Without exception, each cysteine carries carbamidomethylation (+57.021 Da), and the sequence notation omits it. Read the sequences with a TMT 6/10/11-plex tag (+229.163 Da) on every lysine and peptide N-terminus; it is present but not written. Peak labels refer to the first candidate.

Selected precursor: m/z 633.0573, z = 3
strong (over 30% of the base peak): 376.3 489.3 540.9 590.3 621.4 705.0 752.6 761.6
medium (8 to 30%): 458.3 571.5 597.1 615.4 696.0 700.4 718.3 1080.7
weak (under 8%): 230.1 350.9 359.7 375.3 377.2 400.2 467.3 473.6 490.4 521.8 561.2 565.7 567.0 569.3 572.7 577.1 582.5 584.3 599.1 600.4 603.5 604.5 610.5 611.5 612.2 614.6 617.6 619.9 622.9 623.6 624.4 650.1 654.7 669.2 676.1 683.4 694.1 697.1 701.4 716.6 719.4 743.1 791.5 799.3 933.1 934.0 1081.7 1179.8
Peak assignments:
- 376.3: y1 +K
- 489.3: y2 +L
- 718.3: y4 +QT
- 683.4: b4
- 467.3: b6++ +SY
- 1080.7: b7 +F
- 540.9: b7++
- 1179.8: b8 +V
- 705.0: b10++ +QT
- 761.6: b11++ +L
- 700.4: y4-H2O
- 458.3: b6-H2O++
- 696.0: b10-H2O++
- 590.3: y3 or b8++
- 752.6: b11-H2O++ or b5-H2O
- 377.2: y1 isotope
- 490.4: y2 isotope
- 719.4: y4 isotope
- 1081.7: b7 isotope
Possible sequences:
- LVIQSYFVQTLK, 99%
Mods: only the fixed ones | Molecular formula: C85[13C]8H151N17[15N]2O22 | Theoretical neutral mass: 1896.1490 Da | Precursor error: +0.6 ppm | Bond coverage: 6 of 11 | Protein's organism: Homo sapiens | Residues the ladder does not order: L1-Q4, S5-Y6, Q9-T10

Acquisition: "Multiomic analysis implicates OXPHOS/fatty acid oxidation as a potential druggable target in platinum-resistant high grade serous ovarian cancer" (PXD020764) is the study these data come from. This sample is of Homo sapiens origin. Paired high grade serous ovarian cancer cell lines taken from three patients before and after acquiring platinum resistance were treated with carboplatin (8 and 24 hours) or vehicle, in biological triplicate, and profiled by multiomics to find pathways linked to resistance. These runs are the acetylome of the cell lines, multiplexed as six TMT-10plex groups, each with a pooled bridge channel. Sample conditions: material: cells; health: high grade serous ovarian cancer; extract: acetyl-lysine peptide enrichment (acetylome); multiplexed conditions: cell line pairs (platinum-sensitive and resistant), carboplatin 8 h, 24 h or vehicle, plus bridge channel. The peptides result from digestion with trypsin. The peptide ions were fragmented by CID; the mass spectrometer was Orbitrap Fusion. Fragment masses are of low resolution, good to about 0.5 m/z.